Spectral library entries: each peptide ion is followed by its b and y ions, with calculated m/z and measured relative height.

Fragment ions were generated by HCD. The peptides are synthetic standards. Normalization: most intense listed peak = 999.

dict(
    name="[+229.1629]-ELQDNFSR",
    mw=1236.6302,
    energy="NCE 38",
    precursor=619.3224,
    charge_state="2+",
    peaks=[(175.119, 519, "y1"), (262.151, 90, "y2"), (359.213, 519, "b1"), (409.219, 70, "y3"), (472.297, 300, "b2"), (523.262, 999, "y4"), (600.355, 260, "b3"), (638.289, 80, "y5"), (715.382, 689, "b4"), (766.348, 100, "y6"), (829.425, 330, "b5"), (879.432, 230, "y7"), (976.494, 80, "b6"), (1063.526, 90, "b7")]
)

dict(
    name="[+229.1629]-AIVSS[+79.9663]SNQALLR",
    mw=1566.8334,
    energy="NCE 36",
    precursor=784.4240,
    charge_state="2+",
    peaks=[(175.119, 579, "y1"), (288.203, 100, "y2"), (301.207, 999, "b1"), (401.287, 60, "y3"), (414.291, 749, "b2"), (472.324, 100, "y4"), (513.360, 599, "b3"), (600.392, 190, "b4"), (714.426, 50, "y6"), (801.458, 110, "y7")]
)

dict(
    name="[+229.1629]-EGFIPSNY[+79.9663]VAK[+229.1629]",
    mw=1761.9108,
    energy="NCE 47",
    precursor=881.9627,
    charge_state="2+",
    peaks=[(359.213, 500, "b1"), (376.276, 400, "y1"), (416.234, 999, "b2"), (447.313, 320, "y2"), (546.381, 90, "y3"), (563.303, 979, "b3"), (676.387, 210, "b4"), (789.411, 20, "y4"), (860.472, 10, "b6"), (903.454, 10, "y5"), (974.514, 20, "b7"), (990.486, 10, "y6"), (1087.539, 20, "y7")]
)

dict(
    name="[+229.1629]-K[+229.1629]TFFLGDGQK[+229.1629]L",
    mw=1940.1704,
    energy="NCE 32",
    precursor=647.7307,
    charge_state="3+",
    peaks=[(132.102, 20, "y1"), (294.218, 90, "b1++"), (309.213, 10, "y3++"), (344.742, 110, "b2++"), (418.276, 470, "b3++"), (423.748, 20, "y6++"), (480.290, 20, "y7++"), (489.360, 240, "y2"), (491.810, 769, "b4++"), (548.352, 619, "b5++"), (576.863, 180, "b6++"), (587.428, 60, "b1"), (617.418, 70, "y3"), (634.376, 999, "b7++"), (662.887, 100, "b8++"), (674.440, 639, "y4"), (688.476, 30, "b2"), (726.916, 150, "b9++"), (789.467, 130, "y5"), (835.544, 60, "b3"), (846.488, 500, "y6"), (905.545, 20, "b10++"), (959.572, 170, "y7"), (982.613, 70, "b4"), (1095.697, 40, "b5"), (1106.641, 80, "y8"), (1152.718, 20, "b6"), (1253.709, 20, "y9"), (1267.745, 50, "b7"), (1324.767, 20, "b8"), (1354.757, 20, "y10"), (1452.825, 20, "b9")]
)

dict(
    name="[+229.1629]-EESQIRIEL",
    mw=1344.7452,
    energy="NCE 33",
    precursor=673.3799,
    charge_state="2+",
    peaks=[(261.145, 60, "y2"), (359.213, 250, "b1"), (374.229, 50, "y3"), (486.769, 759, "b6++"), (488.255, 290, "b2"), (530.330, 80, "y4"), (543.311, 170, "b7++"), (575.287, 110, "b3"), (607.833, 999, "b8++"), (643.414, 60, "y5"), (703.346, 599, "b4"), (771.472, 40, "y6"), (816.430, 180, "b5"), (858.504, 240, "y7"), (987.547, 200, "y8")]
)

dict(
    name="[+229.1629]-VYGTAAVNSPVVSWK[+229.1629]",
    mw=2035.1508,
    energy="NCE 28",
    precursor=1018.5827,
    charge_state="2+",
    peaks=[(329.239, 869, "b1"), (376.276, 609, "y1"), (492.302, 430, "b2"), (549.323, 180, "b3"), (562.355, 490, "y2"), (649.387, 999, "y3"), (650.371, 589, "b4"), (721.408, 569, "b5"), (748.456, 370, "y4"), (792.445, 759, "b6"), (854.467, 180, "y14++"), (891.514, 809, "b7"), (944.577, 779, "y6"), (1005.557, 380, "b8"), (1031.609, 430, "y7"), (1092.589, 519, "b9"), (1145.652, 769, "y8"), (1244.720, 380, "y9"), (1288.710, 220, "b11"), (1315.757, 380, "y10"), (1386.794, 260, "y11"), (1387.778, 400, "b12"), (1474.810, 130, "b13"), (1487.842, 100, "y12"), (1544.863, 220, "y13"), (1707.927, 270, "y14")]
)

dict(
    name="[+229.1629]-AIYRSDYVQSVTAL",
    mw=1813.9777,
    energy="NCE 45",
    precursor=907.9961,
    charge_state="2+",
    peaks=[(132.102, 275, "y1"), (203.139, 225, "y2"), (301.207, 999, "b1"), (304.187, 25, "y3"), (414.291, 974, "b2"), (549.793, 450, "b7++"), (577.355, 474, "b3"), (599.327, 200, "b8++"), (663.356, 474, "b9++"), (706.872, 100, "b10++"), (733.456, 100, "b4"), (820.488, 25, "b5"), (935.515, 675, "b6"), (1082.536, 125, "y10"), (1098.578, 150, "b7"), (1197.646, 100, "b8"), (1325.705, 50, "b9")]
)

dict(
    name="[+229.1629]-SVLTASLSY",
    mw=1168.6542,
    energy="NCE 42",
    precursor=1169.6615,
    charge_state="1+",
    peaks=[(182.081, 20, "y1"), (269.113, 20, "y2"), (317.202, 999, "b1"), (416.271, 899, "b2"), (529.355, 639, "b3"), (630.402, 440, "b4"), (701.440, 170, "b5"), (788.472, 90, "b6")]
)

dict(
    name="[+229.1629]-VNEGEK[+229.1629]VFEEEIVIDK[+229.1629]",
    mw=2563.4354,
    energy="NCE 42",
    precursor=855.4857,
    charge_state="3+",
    peaks=[(329.239, 310, "b1"), (376.276, 999, "y1"), (443.282, 160, "b2"), (491.303, 290, "y2"), (558.327, 250, "b6++"), (572.324, 160, "b3"), (604.387, 250, "y3"), (607.861, 140, "b7++"), (629.346, 60, "b4"), (681.395, 100, "b8++"), (703.455, 160, "y4"), (745.916, 150, "b9++"), (758.388, 150, "b5"), (810.438, 180, "b10++"), (816.539, 60, "y5"), (874.959, 250, "b11++"), (931.501, 70, "b12++"), (945.582, 30, "y6"), (981.035, 10, "b13++"), (1061.588, 10, "y14++"), (1074.624, 30, "y7"), (1115.646, 30, "b6"), (1203.667, 30, "y8"), (1214.714, 10, "b7"), (1350.735, 20, "y9"), (1361.783, 10, "b8")]
)

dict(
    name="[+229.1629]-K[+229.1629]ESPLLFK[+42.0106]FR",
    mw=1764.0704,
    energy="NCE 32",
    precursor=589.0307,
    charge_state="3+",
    peaks=[(175.119, 450, "y1"), (294.218, 190, "b1++"), (322.187, 100, "y2"), (358.739, 999, "b2++"), (402.255, 929, "b3++"), (481.795, 70, "y7++"), (492.293, 80, "y3"), (507.323, 639, "b5++"), (563.865, 689, "b6++"), (587.428, 40, "b1"), (637.400, 400, "b7++"), (639.361, 390, "y4"), (716.471, 50, "b2"), (722.452, 320, "b8++"), (752.445, 260, "y5"), (795.987, 100, "b9++"), (803.503, 60, "b3"), (865.529, 60, "y6"), (962.582, 340, "y7"), (1049.614, 220, "y8"), (1178.657, 70, "y9")]
)

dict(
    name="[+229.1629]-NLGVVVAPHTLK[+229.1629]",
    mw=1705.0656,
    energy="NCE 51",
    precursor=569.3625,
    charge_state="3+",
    peaks=[(344.213, 310, "b1"), (376.276, 350, "y1"), (457.297, 200, "b2"), (489.360, 240, "y2"), (514.319, 999, "b3"), (590.407, 240, "y3"), (613.387, 929, "b4"), (712.456, 390, "b5"), (727.466, 30, "y4"), (811.524, 60, "b6"), (824.519, 20, "y5"), (882.561, 10, "b7")]
)